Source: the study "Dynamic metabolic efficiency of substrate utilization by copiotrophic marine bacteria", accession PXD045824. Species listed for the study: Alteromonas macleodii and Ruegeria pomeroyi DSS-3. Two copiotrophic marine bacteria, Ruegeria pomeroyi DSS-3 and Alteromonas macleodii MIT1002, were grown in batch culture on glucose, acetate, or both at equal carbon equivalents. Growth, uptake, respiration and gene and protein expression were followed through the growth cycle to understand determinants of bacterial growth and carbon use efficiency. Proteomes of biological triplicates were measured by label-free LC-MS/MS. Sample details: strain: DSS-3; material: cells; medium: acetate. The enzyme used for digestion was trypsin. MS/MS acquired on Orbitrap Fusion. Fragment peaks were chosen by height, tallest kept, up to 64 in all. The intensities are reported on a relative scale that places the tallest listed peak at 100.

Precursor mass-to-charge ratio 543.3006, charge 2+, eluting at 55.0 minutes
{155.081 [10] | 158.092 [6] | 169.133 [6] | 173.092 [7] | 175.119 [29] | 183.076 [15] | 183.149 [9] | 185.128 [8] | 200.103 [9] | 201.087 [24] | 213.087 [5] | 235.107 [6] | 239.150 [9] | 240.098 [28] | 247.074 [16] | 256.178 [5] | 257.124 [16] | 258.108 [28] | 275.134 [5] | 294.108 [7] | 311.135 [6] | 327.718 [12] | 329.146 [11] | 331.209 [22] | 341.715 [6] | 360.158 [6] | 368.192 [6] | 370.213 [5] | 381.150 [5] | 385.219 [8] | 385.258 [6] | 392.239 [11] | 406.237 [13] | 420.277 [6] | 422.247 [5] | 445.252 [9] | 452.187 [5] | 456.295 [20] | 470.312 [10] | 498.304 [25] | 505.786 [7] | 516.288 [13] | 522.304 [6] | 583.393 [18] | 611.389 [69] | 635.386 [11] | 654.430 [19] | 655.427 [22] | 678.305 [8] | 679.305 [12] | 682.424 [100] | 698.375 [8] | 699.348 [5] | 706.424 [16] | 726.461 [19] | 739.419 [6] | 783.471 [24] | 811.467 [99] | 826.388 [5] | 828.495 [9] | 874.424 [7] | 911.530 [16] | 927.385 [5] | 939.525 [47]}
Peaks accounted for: AE-CO internal at 173.092, AE-H2O internal at 183.076, LA internal at 185.128, QA internal at 200.103, AE internal at 201.087, b2-NH3 at 239.150, b2 at 256.178, y3-H2O at 257.124, y3-NH3 at 258.108, y3 at 275.134, AEQ-H2O internal at 311.135, AEQ internal at 329.146, b6++ at 341.715, b3-NH3 at 368.192, b3 at 385.219, b7++ at 406.237, a4 at 470.312, b4 at 498.304, b9++ at 505.786, a5 at 583.393, b5 at 611.389, a6 at 654.430, b6 at 682.424, a7 at 783.471, b7 at 811.467, a8 at 911.530, b8 at 939.525
Proposed sequence: VREILAEQAG, 0.99
PTMs: none
Formula: C46H80N14O16
Error: -0.9 ppm
Share of listed intensity explained: 61%
Cleavages seen: 8 of 9
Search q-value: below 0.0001
Species: Ruegeria pomeroyi
Measured neutral mass: 1084.587 Da
Stretches of unproven order: V1-R2